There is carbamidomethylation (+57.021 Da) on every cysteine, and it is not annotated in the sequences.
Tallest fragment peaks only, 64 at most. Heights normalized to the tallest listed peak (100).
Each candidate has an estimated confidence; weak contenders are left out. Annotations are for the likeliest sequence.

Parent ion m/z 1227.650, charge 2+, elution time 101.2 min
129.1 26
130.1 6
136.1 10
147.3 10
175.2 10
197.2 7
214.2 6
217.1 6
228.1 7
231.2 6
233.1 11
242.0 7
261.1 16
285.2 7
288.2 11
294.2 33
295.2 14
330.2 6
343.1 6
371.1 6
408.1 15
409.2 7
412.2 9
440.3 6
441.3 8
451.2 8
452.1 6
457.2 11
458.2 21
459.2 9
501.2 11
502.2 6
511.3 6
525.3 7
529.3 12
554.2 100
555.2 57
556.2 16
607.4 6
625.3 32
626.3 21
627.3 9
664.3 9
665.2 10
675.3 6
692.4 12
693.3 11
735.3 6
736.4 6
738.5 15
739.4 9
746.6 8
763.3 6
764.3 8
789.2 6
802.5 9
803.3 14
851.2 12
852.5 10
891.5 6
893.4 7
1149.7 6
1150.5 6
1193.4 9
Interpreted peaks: {"147.3": "y1 +K", "294.2": "y2 +F", "457.2": "y3 +Y", "554.2": "y4 +P", "625.3": "y5 +A", "738.5": "y6 +L", "1149.7": "y10", "242.0": "b2 +KI", "343.1": "b3 +T", "458.2": "b4 +D", "529.3": "b5 +A", "692.4": "b6 +Y", "763.3": "b7 +A", "802.5": "b15^2", "129.1": "y1-H2O", "607.4": "y5-H2O", "441.3": "b4-NH3", "511.3": "b5-H2O", "675.3": "b6-NH3", "214.2": "a2", "501.2": "a5", "664.3": "a6", "735.3": "a7", "136.1": "Imm-Y", "739.4": "y6 13C"}
First choice: KITDAYAENADIANLLLAPYFK
Conf.: 99%
Close rivals: none in contention
PTMs: none | Intensity explained: 49% | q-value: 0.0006 | Cleavage: one end was not made by the enzyme

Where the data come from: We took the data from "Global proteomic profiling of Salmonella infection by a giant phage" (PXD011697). The sample is from Salmonella phage SPN3US. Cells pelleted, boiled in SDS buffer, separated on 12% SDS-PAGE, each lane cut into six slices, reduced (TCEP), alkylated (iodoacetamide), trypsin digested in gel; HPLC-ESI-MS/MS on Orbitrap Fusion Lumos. Sample conditions: material: cells; medium: M9CA medium with glucose. Proteolytic enzyme: trypsin. The spectra were recorded on Orbitrap Fusion Lumos. Fragments were measured at unit resolution, so match them within 0.5 m/z.